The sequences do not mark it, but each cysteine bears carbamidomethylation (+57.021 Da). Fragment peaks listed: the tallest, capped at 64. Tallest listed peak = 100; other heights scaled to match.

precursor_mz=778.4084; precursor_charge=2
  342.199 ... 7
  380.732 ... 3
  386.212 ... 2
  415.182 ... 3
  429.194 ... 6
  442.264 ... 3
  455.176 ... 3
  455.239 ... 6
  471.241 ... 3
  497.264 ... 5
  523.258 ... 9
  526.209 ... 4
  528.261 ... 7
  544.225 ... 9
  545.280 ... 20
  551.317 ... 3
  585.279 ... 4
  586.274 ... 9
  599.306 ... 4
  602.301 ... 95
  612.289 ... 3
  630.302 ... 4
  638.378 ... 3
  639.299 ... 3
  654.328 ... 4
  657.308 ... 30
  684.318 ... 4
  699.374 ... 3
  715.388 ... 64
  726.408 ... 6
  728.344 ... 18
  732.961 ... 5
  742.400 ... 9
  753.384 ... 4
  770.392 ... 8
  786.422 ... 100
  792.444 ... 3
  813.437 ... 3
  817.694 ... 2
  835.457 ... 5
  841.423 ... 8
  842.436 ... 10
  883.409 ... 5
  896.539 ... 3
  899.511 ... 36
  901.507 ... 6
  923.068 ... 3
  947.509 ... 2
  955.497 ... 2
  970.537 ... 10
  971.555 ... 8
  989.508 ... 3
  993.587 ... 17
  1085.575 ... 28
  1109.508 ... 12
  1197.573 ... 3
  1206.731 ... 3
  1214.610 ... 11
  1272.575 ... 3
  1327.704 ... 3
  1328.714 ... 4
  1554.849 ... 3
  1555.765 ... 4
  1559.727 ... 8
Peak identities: 545.28 y4, 602.30 y5, 715.39 y6, 786.42 y7, 899.51 y8, 970.54 y9, 1085.58 y10, 1214.61 y11, 1327.70 y12, 342.20 b3, 471.24 b4, 586.27 b5, 657.31 b6, 770.39 b7, 841.42 b8, 528.26 y4-NH3, 585.28 y5-NH3, 1197.57 y11-NH3, 599.31 y11-NH3++, 639.30 b6-H2O, 742.40 a7, 813.44 a8, 429.19 int. LEDA, 1328.71 y12 iso1
Proposed sequence: IDLEDALALGPSWR [confident]
Formula: C70H110N18O22
Theoretical neutral mass: 1554.8042 Da
Precursor error: -1.3 ppm
Explained intensity: 70%
Bond coverage: 9 of 13
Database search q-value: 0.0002
Organism: Mus musculus
Neutral mass: 1554.802 Da

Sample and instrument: The origin of the sample is Mus musculus. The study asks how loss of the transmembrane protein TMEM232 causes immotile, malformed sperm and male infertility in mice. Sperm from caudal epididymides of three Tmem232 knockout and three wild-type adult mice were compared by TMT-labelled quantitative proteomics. Sample details: material: sperm from caudal epididymis; time: 8 weeks old; multiplexed genotypes: Tmem232 knockout and wild type. The proteins were cleaved with trypsin. Mass spectrometer: timsTOF Pro. Fragment peaks have been charge-reduced to 1+ wherever their charge could be determined.